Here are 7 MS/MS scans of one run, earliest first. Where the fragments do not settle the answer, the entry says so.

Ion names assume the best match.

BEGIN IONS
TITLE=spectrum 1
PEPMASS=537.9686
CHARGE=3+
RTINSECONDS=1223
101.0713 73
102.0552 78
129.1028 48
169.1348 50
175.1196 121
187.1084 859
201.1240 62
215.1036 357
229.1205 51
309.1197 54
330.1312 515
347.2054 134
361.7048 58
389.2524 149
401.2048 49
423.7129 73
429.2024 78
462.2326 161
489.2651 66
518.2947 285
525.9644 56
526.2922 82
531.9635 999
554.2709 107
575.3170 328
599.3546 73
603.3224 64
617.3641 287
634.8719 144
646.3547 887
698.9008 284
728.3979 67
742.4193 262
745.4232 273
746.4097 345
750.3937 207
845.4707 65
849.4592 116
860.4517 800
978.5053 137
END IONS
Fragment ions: [(175.1196, "y1 +R"), (389.2524, "y3 +LT"), (518.2947, "y4 +E"), (617.3641, "y5 +V"), (746.4097, "y6 +E"), (845.4707, "y7 +V"), (599.3546, "y10^2+ +RPV"), (634.8719, "y11^2+ +A"), (698.9008, "y12^2+ +Q"), (742.4193, "y13^2+ +S"), (728.3979, "y6-18"), (554.2709, "b5-17"), (750.3937, "b7-17"), (849.4592, "b8-17"), (978.5053, "b9-17"), (489.2651, "b9-18^2+"), (603.3224, "b11-18^2+"), (101.0713, "a1"), (531.9635, "precursor-18^3+"), (201.1240, "int VE-28"), (229.1205, "int VE"), (102.0552, "imm(E)")]
Ranking:
- QSQARPVVEVELTR, probability 0.99
Probable co-eluting peptide: DVDVALDTAR, charge 2, m/z 537.78; its peaks: b2 215.1036, b3 330.1312, y3 347.2054, b4 429.2024, y4 462.2326, y5 575.3170, y6 646.3547, y7 745.4232, y8 860.4517

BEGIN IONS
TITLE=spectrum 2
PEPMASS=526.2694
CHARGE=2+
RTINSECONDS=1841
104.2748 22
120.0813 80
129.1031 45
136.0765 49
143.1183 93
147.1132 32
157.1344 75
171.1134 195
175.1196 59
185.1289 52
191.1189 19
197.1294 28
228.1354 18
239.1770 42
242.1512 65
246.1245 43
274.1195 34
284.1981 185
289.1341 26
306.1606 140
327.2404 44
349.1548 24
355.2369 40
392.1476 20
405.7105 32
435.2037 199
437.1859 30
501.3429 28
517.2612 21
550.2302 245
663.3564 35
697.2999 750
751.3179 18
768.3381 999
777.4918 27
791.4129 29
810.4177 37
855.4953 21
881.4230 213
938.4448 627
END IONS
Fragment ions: [(175.1196, "y1 +R"), (306.1606, "y2 +M"), (435.2037, "y3 +E"), (550.2302, "y4 +D"), (697.2999, "y5 +F"), (349.1548, "y5^2+"), (768.3381, "y6 +A"), (881.4230, "y7 +L"), (938.4448, "y8 +G"), (171.1134, "b2 +LG"), (284.1981, "b3 +L"), (355.2369, "b4 +A"), (289.1341, "y2-17"), (751.3179, "y6-17"), (143.1183, "a2"), (327.2404, "a4"), (517.2612, "precursor-18^2+"), (157.1344, "int LA-28"), (185.1289, "int LA"), (242.1512, "int GLA"), (392.1476, "int FDE"), (120.0813, "imm(F)")]
Ranking:
- LGLAFDEMR, probability 0.99

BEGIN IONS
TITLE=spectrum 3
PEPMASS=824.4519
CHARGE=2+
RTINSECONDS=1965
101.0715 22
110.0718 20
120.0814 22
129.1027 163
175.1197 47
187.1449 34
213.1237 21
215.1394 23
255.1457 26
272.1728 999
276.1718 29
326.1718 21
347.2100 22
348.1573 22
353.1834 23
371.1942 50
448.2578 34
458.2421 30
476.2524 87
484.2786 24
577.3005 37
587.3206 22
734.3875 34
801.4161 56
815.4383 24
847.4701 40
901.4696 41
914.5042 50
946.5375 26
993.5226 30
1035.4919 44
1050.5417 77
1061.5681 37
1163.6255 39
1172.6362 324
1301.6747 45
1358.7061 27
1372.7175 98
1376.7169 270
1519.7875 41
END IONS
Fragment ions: [(175.1197, "y1 +R"), (272.1728, "y2 +P"), (587.3206, "y5 +LSD"), (734.3875, "y6 +F"), (847.4701, "y7 +L"), (946.5375, "y8 +V"), (1172.6362, "y10 +PE"), (1301.6747, "y11 +E"), (1372.7175, "y12 +A"), (1519.7875, "y13 +F"), (276.1718, "b2 +KF"), (347.2100, "b3 +A"), (476.2524, "b4 +E"), (801.4161, "b7 +PEV"), (914.5042, "b8 +L"), (1061.5681, "b9 +F"), (1376.7169, "b12 +LSD"), (255.1457, "y2-17"), (458.2421, "b4-18"), (1358.7061, "b12-18"), (448.2578, "a4"), (815.4383, "precursor-18^2+"), (326.1718, "int PEV"), (348.1573, "int FAE"), (120.0814, "imm(F)")]
Ranking:
- KFAEPEVLFLSDPR, probability 0.90

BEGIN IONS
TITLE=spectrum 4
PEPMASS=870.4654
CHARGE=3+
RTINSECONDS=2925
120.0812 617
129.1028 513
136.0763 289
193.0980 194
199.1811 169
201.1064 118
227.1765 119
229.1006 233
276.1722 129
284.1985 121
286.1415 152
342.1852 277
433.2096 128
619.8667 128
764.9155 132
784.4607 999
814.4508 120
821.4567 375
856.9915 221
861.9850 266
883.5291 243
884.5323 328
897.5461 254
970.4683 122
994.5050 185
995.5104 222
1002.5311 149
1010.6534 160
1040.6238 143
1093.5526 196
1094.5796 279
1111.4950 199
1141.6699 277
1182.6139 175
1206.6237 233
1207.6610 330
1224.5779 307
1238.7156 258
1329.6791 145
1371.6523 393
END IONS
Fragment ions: [(784.4607, "y7"), (897.5461, "y8 +I"), (1141.6699, "y10 +ML"), (1238.7156, "y11 +P"), (619.8667, "y11^2+"), (227.1765, "b2 +LL"), (1111.4950, "b10"), (1224.5779, "b11 +L"), (1371.6523, "b12 +F"), (129.1028, "y1-18"), (199.1811, "a2"), (342.1852, "int PML"), (120.0812, "imm(F)")]
Ranking:
- LLDETGHDETLFPMLIPENLLAK, probability 0.90

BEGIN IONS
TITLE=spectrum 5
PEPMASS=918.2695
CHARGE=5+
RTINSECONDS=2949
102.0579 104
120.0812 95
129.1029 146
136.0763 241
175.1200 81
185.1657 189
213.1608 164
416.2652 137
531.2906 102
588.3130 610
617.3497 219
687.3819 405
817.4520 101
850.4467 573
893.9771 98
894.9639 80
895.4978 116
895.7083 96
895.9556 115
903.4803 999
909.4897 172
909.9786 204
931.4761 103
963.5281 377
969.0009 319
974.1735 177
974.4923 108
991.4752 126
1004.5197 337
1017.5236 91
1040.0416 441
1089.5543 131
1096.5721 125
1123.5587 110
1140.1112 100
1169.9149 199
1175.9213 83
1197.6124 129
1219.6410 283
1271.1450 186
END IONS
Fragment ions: [(175.1200, "y1 +R"), (416.2652, "y4 +GIA"), (531.2906, "y5 +D"), (687.3819, "y7 +VG"), (850.4467, "y8 +Y"), (963.5281, "y9 +L"), (588.3130, "b5"), (893.9771, "b15^2+"), (1017.5236, "b25^3+"), (1089.5543, "b27^3+ +SE"), (1175.9213, "b30^3+ +TGT"), (895.4978, "b8-64"), (136.0763, "imm(Y)")]
Ranking:
- M(+15.99)QIKAEEISKIIEEQIQSYEQRVEMSETGTVLYVGDGIAR, probability 0.70
- MQIKAEEISKIIEEQIQSYEQRVEM(+15.99)SETGTVLYVGDGIAR, probability 0.20

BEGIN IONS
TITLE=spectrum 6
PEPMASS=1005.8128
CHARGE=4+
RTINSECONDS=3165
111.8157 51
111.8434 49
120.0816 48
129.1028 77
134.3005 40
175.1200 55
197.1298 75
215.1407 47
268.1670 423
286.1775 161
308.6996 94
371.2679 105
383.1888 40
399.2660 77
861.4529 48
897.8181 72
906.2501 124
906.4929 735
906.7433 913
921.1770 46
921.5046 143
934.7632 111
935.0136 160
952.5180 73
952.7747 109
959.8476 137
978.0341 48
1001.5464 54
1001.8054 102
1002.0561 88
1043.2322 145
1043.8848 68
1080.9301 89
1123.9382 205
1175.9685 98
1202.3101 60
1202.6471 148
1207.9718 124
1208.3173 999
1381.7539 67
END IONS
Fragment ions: [(175.1200, "y1 +R"), (308.6996, "y5^2+"), (921.1770, "y25^3+"), (1207.9718, "y33^3+"), (215.1407, "b2 +LT"), (286.1775, "b3 +A"), (399.2660, "b4 +L"), (197.1298, "b2-18"), (268.1670, "b3-18"), (371.2679, "a4"), (1001.5464, "precursor-17^4+"), (120.0816, "imm(F)"), (921.5046, "y25^3+ 13C"), (1001.8054, "precursor-17^4+ 13C"), (1002.0561, "precursor-17^4+ 13C2")]
Ranking:
- LTALPGVELLHDAPFGNEFAVRLPVSAFEVVDRLTAR, probability 0.60

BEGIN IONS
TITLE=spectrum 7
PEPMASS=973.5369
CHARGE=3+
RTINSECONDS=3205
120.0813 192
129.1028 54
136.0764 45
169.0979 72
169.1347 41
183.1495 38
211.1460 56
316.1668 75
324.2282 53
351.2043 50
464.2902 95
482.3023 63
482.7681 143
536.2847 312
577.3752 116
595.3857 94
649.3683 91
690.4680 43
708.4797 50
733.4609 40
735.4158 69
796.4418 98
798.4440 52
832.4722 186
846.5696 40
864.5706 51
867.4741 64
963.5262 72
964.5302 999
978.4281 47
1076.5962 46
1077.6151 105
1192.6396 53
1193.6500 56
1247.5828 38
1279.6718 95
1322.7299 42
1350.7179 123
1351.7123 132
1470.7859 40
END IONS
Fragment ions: [(536.2847, "y4"), (649.3683, "y5 +L"), (796.4418, "y6 +F"), (867.4741, "y7 +A"), (964.5302, "y8 +P"), (482.7681, "y8^2+"), (1077.6151, "y9 +I"), (1192.6396, "y10 +D"), (1279.6718, "y11 +S"), (1350.7179, "y12 +A"), (482.3023, "b5"), (595.3857, "b6 +I"), (864.5706, "b9 +LGV"), (1322.7299, "b14"), (351.2043, "b4-18"), (464.2902, "b5-18"), (577.3752, "b6-18"), (690.4680, "b7-18"), (169.0979, "int AP"), (183.1495, "int PL-28"), (211.1460, "int PL"), (316.1668, "int PAF"), (324.2282, "int PLI"), (120.0813, "imm(F)"), (136.0764, "imm(Y)"), (1193.6500, "y10 13C"), (1351.7123, "y12 13C")]
Ranking:
- LSAPLILGVGTGENFVASDIPAFLPYTR, probability 0.90

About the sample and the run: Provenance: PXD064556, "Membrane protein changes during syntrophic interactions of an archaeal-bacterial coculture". Species listed for the study: Nitratidesulfovibrio vulgaris str. Hildenborough and Methanococcus maripaludis S2. Protease for the digest: trypsin. Acquired on Orbitrap Exploris 480 with HCD.